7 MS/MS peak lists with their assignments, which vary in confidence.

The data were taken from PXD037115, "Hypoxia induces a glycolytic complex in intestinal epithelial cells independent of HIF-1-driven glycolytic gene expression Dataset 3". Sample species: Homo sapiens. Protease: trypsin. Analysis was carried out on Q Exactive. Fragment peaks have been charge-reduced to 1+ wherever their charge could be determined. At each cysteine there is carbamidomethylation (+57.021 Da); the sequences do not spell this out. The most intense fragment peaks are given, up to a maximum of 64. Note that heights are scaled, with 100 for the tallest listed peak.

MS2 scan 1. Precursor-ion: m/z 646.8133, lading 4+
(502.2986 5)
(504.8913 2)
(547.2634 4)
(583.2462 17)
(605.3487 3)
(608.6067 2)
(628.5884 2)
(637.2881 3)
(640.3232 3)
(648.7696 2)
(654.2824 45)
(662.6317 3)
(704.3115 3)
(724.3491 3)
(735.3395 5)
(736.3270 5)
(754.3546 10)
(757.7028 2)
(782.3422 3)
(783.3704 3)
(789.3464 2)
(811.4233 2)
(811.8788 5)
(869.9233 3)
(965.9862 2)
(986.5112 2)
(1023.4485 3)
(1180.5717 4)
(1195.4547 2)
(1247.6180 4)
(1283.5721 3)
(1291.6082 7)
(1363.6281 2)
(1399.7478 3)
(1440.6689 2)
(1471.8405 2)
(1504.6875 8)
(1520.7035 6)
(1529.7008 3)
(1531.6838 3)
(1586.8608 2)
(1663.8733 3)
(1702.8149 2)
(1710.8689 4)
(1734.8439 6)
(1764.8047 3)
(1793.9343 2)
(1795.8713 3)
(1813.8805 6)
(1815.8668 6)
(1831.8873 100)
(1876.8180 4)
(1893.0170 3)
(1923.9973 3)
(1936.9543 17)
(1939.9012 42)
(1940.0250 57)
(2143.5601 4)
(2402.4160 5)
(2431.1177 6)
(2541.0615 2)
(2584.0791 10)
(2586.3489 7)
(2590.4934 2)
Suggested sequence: THTQDAVPLTLGQEFSGYVQQVK + a calcium ion in place of two protons (+37.947 Da) (site open), 40% / other, 60%
Peak assignments: y16 (1831.8873), b6 (654.2824), b5 (583.2462), y13 (1520.7035), y15 (1734.8439), y16-H2O (1813.8805), y4 (502.2986), b7-H2O (735.3395), b7-NH3 (736.3270), b14 (1529.7008), y12++ (704.3115), y17++ (965.9862)

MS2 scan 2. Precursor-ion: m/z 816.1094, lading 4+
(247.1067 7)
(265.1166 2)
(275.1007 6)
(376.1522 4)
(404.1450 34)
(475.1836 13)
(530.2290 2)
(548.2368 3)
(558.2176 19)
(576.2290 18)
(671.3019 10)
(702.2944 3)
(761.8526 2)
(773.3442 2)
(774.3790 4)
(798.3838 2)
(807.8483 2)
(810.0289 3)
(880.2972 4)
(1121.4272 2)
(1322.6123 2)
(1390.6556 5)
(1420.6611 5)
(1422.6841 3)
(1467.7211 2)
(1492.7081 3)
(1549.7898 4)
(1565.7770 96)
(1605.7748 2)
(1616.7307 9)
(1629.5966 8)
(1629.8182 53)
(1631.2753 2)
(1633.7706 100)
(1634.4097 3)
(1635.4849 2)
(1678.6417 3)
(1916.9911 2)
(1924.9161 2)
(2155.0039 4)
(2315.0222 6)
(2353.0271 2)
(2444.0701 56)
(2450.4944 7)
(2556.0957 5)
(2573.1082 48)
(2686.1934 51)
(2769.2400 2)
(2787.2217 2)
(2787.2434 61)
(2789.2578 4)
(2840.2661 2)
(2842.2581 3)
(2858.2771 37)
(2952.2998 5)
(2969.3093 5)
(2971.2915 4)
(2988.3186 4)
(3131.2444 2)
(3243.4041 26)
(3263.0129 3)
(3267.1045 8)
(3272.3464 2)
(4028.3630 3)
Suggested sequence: EYEAT[-18.0106]LEECCAKDDPHACYSTVFDKLK, 25% / E[-18.0106]YEATLEECCAKDDPHACYSTVFDKLK, 5% / EYE[-18.0106]ATLEECCAKDDPHACYSTVFDKLK, 5% / other, 65%
The doubt is over which residue is modified.
Peak assignments, assuming the first: y13 (1565.7770), y20 (2444.0701), y22 (2686.1934), y21 (2573.1082), b3-H2O (404.1450), b5-H2O (558.2176), b5 (576.2290), b4-H2O (475.1836), b6-H2O (671.3019), b2-H2O (275.1007), y19 (2315.0222), y21-NH3 (2556.0957), y25-NH3 (2952.2998), y25 (2969.3093), y18 (2155.0039), b14-H2O (1678.6417), a5 (548.2368), y24 (2840.2661), y23 (2769.2400), a2 (265.1166)

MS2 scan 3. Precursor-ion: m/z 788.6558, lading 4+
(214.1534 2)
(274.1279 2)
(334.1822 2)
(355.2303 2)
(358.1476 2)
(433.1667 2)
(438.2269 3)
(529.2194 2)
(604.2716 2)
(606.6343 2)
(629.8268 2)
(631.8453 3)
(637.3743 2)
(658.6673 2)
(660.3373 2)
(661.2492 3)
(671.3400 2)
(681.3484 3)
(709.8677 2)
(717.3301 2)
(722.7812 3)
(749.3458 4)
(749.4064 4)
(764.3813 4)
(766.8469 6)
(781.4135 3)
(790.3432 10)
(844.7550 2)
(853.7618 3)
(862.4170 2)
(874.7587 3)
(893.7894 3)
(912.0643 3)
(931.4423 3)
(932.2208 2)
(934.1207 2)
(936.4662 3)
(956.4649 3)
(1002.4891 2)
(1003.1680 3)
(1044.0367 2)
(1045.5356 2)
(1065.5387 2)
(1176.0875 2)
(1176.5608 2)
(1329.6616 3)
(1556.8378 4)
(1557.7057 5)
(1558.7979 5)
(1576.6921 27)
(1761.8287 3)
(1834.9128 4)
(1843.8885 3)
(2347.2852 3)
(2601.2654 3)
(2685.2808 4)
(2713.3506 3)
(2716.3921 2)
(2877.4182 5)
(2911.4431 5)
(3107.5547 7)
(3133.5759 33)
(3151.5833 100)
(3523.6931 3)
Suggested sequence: QLLLTADDRVNPCIGGVILFHETLYQK and a calcium ion in place of two protons (+37.947 Da), position not fixed by the fragments, 40% / other, 60%
Peak assignments: p (3151.5833), b25 (2877.4182), y6-NH3 (764.3813), b17-NH3 (1843.8885), y6 (781.4135), b16 (1761.8287), y3 (438.2269), b23 (2601.2654), b3 (355.2303), y8 (1065.5387), b26+++ (1002.4891), b19++ (1044.0367), a2 (214.1534)

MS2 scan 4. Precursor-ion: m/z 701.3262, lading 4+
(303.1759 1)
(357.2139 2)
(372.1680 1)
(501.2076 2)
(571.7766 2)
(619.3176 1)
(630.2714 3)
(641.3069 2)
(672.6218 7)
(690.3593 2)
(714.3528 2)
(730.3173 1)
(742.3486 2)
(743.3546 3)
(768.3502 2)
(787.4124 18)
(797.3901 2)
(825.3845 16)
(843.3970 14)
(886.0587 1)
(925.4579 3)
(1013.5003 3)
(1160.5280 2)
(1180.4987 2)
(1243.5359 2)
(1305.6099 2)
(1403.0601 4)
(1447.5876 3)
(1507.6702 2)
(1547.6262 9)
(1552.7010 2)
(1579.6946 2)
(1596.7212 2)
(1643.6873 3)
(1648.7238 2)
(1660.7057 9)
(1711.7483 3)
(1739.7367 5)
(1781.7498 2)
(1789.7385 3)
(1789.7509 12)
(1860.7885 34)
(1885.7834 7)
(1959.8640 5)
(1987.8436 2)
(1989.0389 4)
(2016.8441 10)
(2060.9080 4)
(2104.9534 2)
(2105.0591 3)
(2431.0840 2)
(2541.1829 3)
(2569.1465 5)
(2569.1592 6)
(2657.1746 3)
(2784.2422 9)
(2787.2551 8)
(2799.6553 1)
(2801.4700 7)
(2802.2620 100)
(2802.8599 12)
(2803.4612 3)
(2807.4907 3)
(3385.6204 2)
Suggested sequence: unknown

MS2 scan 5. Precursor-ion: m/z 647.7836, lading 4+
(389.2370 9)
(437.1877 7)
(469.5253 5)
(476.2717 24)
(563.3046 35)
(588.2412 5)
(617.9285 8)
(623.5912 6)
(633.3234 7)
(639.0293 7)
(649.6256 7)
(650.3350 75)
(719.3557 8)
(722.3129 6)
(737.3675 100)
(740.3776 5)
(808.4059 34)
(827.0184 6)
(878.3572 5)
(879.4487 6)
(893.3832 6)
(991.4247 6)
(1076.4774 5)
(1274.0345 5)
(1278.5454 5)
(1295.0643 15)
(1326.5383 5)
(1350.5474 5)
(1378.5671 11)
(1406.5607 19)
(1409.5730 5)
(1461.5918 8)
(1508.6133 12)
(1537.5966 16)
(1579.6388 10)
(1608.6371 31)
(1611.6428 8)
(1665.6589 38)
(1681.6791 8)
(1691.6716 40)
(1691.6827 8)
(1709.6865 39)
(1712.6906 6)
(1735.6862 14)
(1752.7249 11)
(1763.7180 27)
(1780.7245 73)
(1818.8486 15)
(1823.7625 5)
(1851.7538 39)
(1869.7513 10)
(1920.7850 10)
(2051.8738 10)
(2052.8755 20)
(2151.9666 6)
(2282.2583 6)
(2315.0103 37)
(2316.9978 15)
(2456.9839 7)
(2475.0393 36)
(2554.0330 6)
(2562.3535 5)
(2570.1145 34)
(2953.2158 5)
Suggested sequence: LCYVALDFEQEMATAASSSSLEK, carrying a potassium ion in place of a proton (+37.956 Da) at an undetermined site, 90%
Peak assignments: y7 (737.3675), y6 (650.3350), b15 (1780.7245), b14 (1709.6865), b16 (1851.7538), y21 (2315.0103), y22 (2475.0393), y5 (563.3046), y8 (808.4059), b13 (1608.6371), b15-NH3 (1763.7180), y4 (476.2717), y19 (2052.8755), b11 (1406.5607), b12 (1537.5966), a15 (1752.7249), a11 (1378.5671), b17-H2O (1920.7850), y3 (389.2370), b14-H2O (1691.6827), y7-H2O (719.3557), b3 (437.1877), y18++ (991.4247), y20 (2151.9666), y9 (879.4487), y20++ (1076.4774), a16 (1823.7625)

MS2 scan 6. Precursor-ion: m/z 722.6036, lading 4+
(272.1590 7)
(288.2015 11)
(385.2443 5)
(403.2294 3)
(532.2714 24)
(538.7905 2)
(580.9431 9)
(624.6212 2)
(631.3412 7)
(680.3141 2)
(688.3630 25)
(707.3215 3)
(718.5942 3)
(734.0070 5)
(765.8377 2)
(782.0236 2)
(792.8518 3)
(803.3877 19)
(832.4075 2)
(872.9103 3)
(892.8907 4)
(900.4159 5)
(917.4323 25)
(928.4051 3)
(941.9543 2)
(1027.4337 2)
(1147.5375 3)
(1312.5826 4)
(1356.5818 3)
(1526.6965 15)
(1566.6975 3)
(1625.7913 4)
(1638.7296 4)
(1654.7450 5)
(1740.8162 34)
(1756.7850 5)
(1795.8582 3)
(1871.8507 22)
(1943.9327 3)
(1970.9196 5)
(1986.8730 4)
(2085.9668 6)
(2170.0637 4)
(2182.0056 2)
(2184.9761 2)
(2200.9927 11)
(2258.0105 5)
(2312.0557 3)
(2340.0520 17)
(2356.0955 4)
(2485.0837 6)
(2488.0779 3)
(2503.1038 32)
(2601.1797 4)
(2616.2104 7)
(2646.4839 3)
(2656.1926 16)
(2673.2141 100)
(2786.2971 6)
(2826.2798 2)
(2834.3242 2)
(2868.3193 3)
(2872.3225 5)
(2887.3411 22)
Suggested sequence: no reliable match

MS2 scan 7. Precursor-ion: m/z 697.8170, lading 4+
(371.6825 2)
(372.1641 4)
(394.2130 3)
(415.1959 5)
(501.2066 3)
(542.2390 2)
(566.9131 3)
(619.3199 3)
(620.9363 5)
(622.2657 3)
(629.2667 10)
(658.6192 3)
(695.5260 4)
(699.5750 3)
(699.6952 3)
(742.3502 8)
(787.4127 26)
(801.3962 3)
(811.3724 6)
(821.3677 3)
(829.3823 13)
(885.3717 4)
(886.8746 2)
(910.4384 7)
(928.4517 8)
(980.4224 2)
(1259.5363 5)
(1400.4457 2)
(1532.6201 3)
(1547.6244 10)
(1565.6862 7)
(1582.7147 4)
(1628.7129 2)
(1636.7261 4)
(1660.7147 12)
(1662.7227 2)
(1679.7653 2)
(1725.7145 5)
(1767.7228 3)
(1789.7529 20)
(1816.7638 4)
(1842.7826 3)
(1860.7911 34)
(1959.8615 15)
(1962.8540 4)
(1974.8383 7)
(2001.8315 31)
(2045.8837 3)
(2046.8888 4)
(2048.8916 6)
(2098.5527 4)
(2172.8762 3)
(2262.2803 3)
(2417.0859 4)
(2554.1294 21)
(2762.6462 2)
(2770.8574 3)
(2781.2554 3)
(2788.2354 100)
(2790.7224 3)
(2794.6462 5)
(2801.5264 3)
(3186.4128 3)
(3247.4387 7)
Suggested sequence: none found